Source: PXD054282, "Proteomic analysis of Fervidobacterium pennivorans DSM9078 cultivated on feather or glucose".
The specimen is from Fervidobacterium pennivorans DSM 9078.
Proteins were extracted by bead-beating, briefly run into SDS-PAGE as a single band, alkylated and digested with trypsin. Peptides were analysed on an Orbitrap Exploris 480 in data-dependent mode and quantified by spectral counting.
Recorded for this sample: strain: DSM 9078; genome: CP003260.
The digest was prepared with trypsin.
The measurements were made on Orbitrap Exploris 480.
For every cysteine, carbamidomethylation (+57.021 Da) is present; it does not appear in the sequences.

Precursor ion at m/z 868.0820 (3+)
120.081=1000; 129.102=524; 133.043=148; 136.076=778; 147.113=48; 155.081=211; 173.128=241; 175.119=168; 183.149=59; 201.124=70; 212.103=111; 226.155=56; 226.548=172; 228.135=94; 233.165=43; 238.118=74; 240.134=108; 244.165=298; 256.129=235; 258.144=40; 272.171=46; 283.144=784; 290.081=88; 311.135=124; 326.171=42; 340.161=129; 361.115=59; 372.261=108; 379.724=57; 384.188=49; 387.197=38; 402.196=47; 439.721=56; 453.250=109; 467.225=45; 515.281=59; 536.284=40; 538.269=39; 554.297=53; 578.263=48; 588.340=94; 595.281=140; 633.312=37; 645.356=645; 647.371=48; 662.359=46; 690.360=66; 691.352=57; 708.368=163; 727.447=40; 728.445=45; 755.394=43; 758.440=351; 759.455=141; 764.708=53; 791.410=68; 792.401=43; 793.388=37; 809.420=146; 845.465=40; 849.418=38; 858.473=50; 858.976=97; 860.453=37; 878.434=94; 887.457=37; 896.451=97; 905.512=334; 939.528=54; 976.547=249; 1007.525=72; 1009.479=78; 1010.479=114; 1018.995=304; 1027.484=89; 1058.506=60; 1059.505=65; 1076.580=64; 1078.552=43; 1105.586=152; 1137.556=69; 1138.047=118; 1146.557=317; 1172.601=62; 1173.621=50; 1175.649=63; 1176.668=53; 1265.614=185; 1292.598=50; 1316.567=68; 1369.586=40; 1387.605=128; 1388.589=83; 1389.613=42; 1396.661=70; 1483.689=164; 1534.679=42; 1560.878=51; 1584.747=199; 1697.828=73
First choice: FYPGTPNQLTSMCEAFLGSEKPK (confidence 99%)
Mods: only the fixed ones
Calculated mass: 2601.2243 Da
Precursor mass error: -0.1 ppm
Bond coverage: 16 of 22
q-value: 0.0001
Order taken from the database: F1-Y2, P3-T5, P6-Q8, S19-E20
Fragment matches: {"120.081": "Imm-F", "129.102": "y1-H2O", "133.043": "Imm-C(cam)", "136.076": "Imm-Y", "147.113": "y1", "155.081": "int. PG", "212.103": "int. PN", "226.155": "y2-H2O", "238.118": "int. PGT-H2O", "240.134": "int. EK-H2O", "244.165": "y2", "256.129": "int. PGT", "258.144": "int. EK", "283.144": "a2", "290.081": "int. CE", "311.135": "b2", "340.161": "int. PNQ", "361.115": "int. CEA", "372.261": "y3", "379.724": "y7²⁺", "402.196": "int. GSEK", "467.225": "int. PGTPN", "554.297": "int. PNQLT", "588.340": "y5", "595.281": "int. PGTPNQ", "633.312": "y11²⁺", "645.356": "y6", "758.440": "y7", "764.708": "y21³⁺", "849.418": "y15²⁺", "905.512": "y8", "976.547": "y9", "1010.479": "y18-NH3²⁺", "1018.995": "y18²⁺", "1105.586": "y10", "1137.556": "y21-H2O²⁺", "1138.047": "y21-NH3²⁺", "1146.557": "y21²⁺", "1265.614": "y11", "1396.661": "y12", "1483.689": "y13", "1584.747": "y14", "1697.828": "y15"}